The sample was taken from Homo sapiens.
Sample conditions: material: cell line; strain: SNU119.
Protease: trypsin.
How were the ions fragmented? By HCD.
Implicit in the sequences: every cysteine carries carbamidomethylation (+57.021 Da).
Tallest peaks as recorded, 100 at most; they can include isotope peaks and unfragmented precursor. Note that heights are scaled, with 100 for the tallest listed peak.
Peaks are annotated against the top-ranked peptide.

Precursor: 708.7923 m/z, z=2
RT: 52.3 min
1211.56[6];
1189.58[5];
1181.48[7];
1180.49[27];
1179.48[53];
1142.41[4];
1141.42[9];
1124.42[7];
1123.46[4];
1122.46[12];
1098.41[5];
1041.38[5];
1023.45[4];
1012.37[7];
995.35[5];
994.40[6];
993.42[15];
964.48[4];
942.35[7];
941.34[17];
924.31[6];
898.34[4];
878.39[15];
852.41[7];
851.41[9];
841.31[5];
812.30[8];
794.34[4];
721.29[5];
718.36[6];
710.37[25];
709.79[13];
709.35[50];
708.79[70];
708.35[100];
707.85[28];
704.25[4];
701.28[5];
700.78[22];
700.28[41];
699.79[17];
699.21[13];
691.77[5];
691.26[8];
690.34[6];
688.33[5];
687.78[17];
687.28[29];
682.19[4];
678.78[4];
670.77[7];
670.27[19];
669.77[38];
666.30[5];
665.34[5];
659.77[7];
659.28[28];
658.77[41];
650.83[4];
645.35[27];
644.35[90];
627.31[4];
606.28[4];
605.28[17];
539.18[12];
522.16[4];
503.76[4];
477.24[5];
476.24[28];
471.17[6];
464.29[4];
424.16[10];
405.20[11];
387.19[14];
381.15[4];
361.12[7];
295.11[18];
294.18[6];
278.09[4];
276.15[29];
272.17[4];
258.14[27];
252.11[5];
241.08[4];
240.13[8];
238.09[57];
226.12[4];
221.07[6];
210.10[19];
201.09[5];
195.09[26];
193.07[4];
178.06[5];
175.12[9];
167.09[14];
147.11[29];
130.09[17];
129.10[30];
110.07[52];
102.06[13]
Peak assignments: {"147.11": "y1 +K", "276.15": "y2 +E", "405.20": "y3 +E", "476.24": "y4 +A", "605.28": "y5 +E", "718.36": "y6 +I", "878.39": "y7 +C", "993.42": "y8 +D", "1122.46": "y9 +E", "1179.48": "y10 +G", "658.77": "y11^2+ +H", "238.09": "b2 +(carb)-GH", "295.11": "b3 +G", "424.16": "b4 +E", "539.18": "b5 +D", "699.21": "b6 +C", "812.30": "b7 +I", "941.34": "b8 +E", "471.17": "b8^2+", "1012.37": "b9 +A", "1141.42": "b10 +E", "129.10": "y1-18", "130.09": "y1-17", "258.14": "y2-18", "387.19": "y3-18", "210.10": "a2", "699.79": "precursor-18^2+", "700.28": "precursor-17^2+", "708.79": "precursor^2+", "167.09": "internal HG-28", "195.09": "internal HG", "201.09": "internal EA", "102.06": "imm(E)", "110.07": "imm(H)", "477.24": "y4 iso1", "606.28": "y5 iso1", "659.28": "y11^2+ iso1", "700.78": "precursor-17^2+ iso1", "701.28": "precursor-17^2+ iso2", "942.35": "b8 iso1", "1123.46": "y9 iso1", "1180.49": "y10 iso1", "1181.48": "y10 iso2"}
Peptide: (carb)-GHGEDCIEAEEK
Certainty: confident, 99%
Error: +5.4 ppm | Share of listed intensity explained: 56% | Protein: Nesprin-2 (SYNE2, Q8WXH0) | Species: Homo sapiens | Observed mass: 1415.570 Da